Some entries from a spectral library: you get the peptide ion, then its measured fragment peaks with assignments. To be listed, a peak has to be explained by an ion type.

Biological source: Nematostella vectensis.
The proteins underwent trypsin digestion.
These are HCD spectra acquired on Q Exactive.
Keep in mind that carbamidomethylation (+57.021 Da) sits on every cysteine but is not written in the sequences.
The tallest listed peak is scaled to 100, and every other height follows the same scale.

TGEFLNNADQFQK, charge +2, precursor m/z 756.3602
mz:120.0810 int:53 <Imm-F>
mz:129.1025 int:38 <y1-H2O+>
mz:130.0862 int:21 <y1-NH3+>
mz:131.0816 int:21 <a2+>
mz:147.1128 int:36 <y1+>
mz:159.0765 int:80 <b2+>
mz:187.0713 int:22 <GE internal>
mz:228.1342 int:34 <LN internal>
mz:257.1609 int:13 <y2-H2O+>
mz:258.1440 int:24 <y2-NH3+>
mz:270.1077 int:16 <b3-H2O+>
mz:275.1711 int:13 <y2+>
mz:277.1179 int:22 <EF internal>
mz:288.1184 int:100 <b3+>
mz:334.1395 int:24 <GEF internal>
mz:407.1907 int:14 <a4+>
mz:422.2383 int:28 <y3+>
mz:435.1880 int:29 <b4+>
mz:533.2717 int:16 <y4-NH3+>
mz:550.2983 int:26 <y4+>
mz:665.3246 int:24 <y5+>
mz:736.3609 int:24 <y6+>
mz:850.4029 int:25 <y7+>
mz:947.4224 int:17 <y8-NH3+>
mz:964.4463 int:67 <y8+>
Probability: 99%

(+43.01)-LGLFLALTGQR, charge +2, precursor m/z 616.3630
mz:86.0969 int:100 <Imm-L/I>
mz:120.0807 int:15 <Imm-F>
mz:129.1022 int:34 <a1+>
mz:157.0977 int:8 <b1+>
mz:214.1191 int:43 <b2+>
mz:299.2078 int:15 <a3+>
mz:327.2010 int:57 <b3+>
mz:360.1989 int:11 <y3+>
mz:461.2469 int:30 <y4+>
mz:474.2672 int:17 <b4+>
mz:574.3275 int:19 <y5+>
mz:645.3667 int:55 <y6+>
mz:758.4512 int:33 <y7+>
mz:905.5128 int:38 <y8+>
Probability: 90%

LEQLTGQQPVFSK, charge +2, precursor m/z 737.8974
mz:129.1026 int:27 <y1-H2O+>
mz:130.0865 int:36 <y1-NH3+>
mz:147.1133 int:22 <y1+>
mz:197.1280 int:18 <PV internal>
mz:214.1547 int:23 <QL-CO internal>
mz:215.1390 int:43 <a2+>
mz:234.1446 int:47 <y2+>
mz:242.1492 int:17 <QL internal>
mz:243.1342 int:45 <b2+>
mz:258.1085 int:16 <EQ internal>
mz:371.1926 int:82 <b3+>
mz:381.2136 int:48 <y3+>
mz:577.3351 int:100 <y5+>
mz:607.8297 int:35 <y11-H2O++>
mz:688.3660 int:18 <y6-NH3+>
mz:890.4720 int:67 <y8+>
mz:991.5195 int:96 <y9+>
mz:1104.6086 int:35 <y10+>
Probability: 99%